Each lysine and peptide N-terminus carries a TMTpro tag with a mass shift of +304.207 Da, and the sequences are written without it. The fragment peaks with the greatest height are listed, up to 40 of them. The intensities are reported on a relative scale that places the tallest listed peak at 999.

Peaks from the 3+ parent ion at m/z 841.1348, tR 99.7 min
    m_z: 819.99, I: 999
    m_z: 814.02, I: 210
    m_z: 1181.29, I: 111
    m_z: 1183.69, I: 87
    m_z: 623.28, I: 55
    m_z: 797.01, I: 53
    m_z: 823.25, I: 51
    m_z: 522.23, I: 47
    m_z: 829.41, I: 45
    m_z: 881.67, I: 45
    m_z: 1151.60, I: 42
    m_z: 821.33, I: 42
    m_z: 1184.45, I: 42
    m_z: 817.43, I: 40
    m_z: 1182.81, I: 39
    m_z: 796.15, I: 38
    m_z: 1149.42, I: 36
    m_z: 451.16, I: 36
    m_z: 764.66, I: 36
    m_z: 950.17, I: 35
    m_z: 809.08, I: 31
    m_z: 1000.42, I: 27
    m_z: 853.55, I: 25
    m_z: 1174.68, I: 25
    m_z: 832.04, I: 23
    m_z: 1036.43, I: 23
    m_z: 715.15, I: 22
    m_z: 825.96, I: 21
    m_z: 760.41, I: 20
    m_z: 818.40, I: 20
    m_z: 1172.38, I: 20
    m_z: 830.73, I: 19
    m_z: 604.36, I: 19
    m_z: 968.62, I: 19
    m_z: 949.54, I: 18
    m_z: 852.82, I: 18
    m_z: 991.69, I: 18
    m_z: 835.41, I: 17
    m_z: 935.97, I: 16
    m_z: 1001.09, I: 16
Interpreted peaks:
451.16: y1 +K
522.23: y2 +A
623.28: y3 +T
760.41: y4 +H
817.43: y5 +G
881.67: b10^2
950.17: b11^2 +H
1000.42: b12^2 +T
818.40: y5 13C
Candidates, best first:
- M(+15.99)KETAENYLGHTAK	90%
Molecular formula: C92[13C]21H184N22[15N]6O33S
Precursor mass error: -0.1 ppm
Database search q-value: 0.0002
Species: Mus musculus

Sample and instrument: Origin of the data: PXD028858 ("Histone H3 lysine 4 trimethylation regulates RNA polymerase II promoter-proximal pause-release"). The sample was taken from Mus musculus. Digestion was done with trypsin. Instrument used: Orbitrap Fusion Lumos. Fragmentation used: CID. Expect fragment mass errors of up to 0.5 m/z.